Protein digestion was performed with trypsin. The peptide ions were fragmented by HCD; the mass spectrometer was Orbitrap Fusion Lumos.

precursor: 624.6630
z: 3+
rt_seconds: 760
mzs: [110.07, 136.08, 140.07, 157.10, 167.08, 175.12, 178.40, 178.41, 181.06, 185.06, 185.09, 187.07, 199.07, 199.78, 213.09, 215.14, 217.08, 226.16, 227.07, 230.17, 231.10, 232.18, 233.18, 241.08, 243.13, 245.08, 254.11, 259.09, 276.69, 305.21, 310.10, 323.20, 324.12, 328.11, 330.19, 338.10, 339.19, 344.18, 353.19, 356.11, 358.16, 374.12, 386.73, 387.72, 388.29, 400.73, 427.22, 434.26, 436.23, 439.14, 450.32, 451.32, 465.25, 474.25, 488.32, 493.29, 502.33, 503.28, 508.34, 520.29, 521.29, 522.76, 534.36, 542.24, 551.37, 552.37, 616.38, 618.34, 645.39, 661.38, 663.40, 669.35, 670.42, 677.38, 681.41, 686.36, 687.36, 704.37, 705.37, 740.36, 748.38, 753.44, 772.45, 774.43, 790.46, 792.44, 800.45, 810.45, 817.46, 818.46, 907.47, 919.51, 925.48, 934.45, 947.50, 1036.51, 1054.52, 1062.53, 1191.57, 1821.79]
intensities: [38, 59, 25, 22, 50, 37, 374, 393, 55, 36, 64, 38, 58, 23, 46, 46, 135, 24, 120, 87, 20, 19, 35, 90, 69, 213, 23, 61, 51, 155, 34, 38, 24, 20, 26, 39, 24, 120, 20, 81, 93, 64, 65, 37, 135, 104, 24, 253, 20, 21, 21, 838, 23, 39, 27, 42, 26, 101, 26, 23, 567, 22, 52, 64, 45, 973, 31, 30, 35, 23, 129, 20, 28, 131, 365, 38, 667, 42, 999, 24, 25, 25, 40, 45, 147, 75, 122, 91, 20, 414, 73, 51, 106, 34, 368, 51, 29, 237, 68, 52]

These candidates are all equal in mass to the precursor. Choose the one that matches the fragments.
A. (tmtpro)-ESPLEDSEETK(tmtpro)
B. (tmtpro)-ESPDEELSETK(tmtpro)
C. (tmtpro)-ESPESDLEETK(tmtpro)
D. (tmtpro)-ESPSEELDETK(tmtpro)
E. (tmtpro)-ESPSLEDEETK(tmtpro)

Option E.

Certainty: 0.99
Annotation: 157.10 -> internal-SP-CO, 167.08 -> internal-SP-H2O, 185.09 -> internal-SP, 213.09 -> internal-ET-H2O, 215.14 -> internal-LE-CO, 217.08 -> internal-ED-CO, 226.16 -> y_1 2+, 227.07 -> internal-ED-H2O, 231.10 -> internal-ET, 241.08 -> internal-EE-H2O, 243.13 -> internal-LE, 245.08 -> internal-ED, 259.09 -> internal-EE, 276.69 -> y_2 2+, 305.21 -> whole tag, 356.11 -> internal-EDE-H2O, 358.16 -> internal-LED, 374.12 -> internal-EDE, 427.22 -> internal-PSLE, 434.26 -> b_1, 451.32 -> y_1, 493.29 -> a_2, 503.28 -> b_2-H2O, 521.29 -> b_2, 534.36 -> y_2-H2O, 542.24 -> internal-PSLED, 552.37 -> y_2, 618.34 -> b_3, 663.40 -> y_3-H2O, 677.38 -> a_4, 681.41 -> y_3, 687.36 -> b_4-H2O, 705.37 -> b_4, 790.46 -> a_5, 792.44 -> y_4-H2O, 800.45 -> b_5-H2O, 810.45 -> y_4, 818.46 -> b_5, 907.47 -> y_5-H2O, 919.51 -> a_6, 925.48 -> y_5, 947.50 -> b_6, 1036.51 -> y_6-H2O, 1054.52 -> y_6, 1062.53 -> b_7, 1191.57 -> b_8